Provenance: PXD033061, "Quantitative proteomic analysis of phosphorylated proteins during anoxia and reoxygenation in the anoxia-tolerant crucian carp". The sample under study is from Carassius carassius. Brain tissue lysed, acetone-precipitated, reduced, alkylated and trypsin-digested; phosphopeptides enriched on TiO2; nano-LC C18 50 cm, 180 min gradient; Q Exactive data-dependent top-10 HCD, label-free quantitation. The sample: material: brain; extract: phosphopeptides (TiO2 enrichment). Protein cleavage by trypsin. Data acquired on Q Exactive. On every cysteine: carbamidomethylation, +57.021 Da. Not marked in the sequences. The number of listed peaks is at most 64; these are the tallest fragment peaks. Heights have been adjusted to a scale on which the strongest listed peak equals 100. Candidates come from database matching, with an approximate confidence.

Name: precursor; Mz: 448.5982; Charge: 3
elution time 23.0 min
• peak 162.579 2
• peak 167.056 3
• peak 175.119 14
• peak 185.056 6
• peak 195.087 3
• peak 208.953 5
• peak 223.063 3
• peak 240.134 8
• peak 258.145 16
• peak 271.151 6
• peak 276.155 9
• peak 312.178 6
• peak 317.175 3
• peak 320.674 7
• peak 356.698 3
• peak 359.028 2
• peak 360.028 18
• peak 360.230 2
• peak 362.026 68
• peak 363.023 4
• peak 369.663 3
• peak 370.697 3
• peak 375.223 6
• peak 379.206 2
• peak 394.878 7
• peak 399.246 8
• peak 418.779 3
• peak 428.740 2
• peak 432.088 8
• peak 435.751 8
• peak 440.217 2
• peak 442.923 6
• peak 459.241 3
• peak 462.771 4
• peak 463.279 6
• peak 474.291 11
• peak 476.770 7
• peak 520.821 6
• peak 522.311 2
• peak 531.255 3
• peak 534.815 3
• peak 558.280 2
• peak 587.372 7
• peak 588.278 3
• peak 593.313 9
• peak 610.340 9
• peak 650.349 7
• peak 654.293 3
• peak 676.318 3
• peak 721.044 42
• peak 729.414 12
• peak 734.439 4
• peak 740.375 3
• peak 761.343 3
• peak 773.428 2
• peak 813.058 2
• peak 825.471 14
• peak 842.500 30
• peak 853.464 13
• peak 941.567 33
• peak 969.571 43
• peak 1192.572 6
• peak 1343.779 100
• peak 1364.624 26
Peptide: NRKPNFLVVEK
Est. probability: 99%
Theoretical neutral mass: 1342.7721 Da | Precursor mass error: +0.5 ppm | Matched intensity: 46% | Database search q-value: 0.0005 | Order taken from the database: N1-R2, P4-N5, E10-K11
Annotated peaks: precursor = 1343.779 | b8 = 969.571 | a8 = 941.567 | y2-H2O = 258.145 | b7-NH3 = 853.464 | y4 = 474.291 | y2 = 276.155 | b5-NH3 = 593.313 | b5 = 610.340 | b3 = 399.246 | b7^2 = 435.751 | b8-NH3^2 = 476.770 | y5 = 587.372 | y3 = 375.223 | b2 = 271.151 | precursor-NH3^3 = 442.923 | y6 = 734.439 | b6-NH3^2 = 370.697 | b9^2 = 534.815 | b6-NH3 = 740.375 | b6^2 = 379.206 | int(FLV) = 360.230